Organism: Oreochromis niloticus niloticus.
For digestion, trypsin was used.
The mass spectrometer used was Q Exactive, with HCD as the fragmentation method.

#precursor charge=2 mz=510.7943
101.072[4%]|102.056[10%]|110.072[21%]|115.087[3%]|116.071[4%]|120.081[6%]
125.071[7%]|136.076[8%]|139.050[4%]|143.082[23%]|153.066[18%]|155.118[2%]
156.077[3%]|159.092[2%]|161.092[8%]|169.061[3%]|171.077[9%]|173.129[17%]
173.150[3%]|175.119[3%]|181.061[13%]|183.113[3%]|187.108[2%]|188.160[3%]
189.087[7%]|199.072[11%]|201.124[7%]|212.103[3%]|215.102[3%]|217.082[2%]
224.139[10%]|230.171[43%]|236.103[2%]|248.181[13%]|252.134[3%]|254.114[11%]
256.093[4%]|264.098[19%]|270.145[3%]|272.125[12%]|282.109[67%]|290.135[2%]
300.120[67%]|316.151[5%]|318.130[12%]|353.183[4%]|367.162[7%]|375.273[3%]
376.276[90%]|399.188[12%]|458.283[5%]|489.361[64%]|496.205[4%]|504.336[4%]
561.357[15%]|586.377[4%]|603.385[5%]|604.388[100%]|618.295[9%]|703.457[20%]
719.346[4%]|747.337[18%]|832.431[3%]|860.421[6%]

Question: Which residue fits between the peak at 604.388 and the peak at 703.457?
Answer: Between the peaks lies a gap of 99.069, matching valine (V), for which the residue mass is 99.068.

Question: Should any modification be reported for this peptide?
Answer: Yes, list acetylation on the N-terminus and a TMT 6/10/11-plex tag on K7.

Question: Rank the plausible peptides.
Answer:
  (+42.01)-SSTVDLK(+229.16) | near certain

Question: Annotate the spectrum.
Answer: {"y(3)": 604.388, "y(1)": 376.276, "b(3)-H2O": 300.120, "y(2)": 489.361, "intact tag": 230.171, "y(4)": 703.457, "internal TV-CO": 173.129, "b(3)": 318.130, "b(4)-H2O": 399.188, "b(2)-H2O": 199.072, "a(1)": 102.056, "internal TV": 201.124, "a(2)": 189.087, "internal TVD": 316.151, "y(3)-H2O": 586.377, "internal VD": 215.102, "internal TV-H2O": 183.113, "internal VD-CO": 187.108, "a(3)": 290.135, "b(2)": 217.082}

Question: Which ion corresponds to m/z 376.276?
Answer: m/z 376.276 is due to y(1), that is, the last residue (K), charge 1+.

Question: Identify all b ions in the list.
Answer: b2 and b3.

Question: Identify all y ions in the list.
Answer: y1, y2, y3 and y4.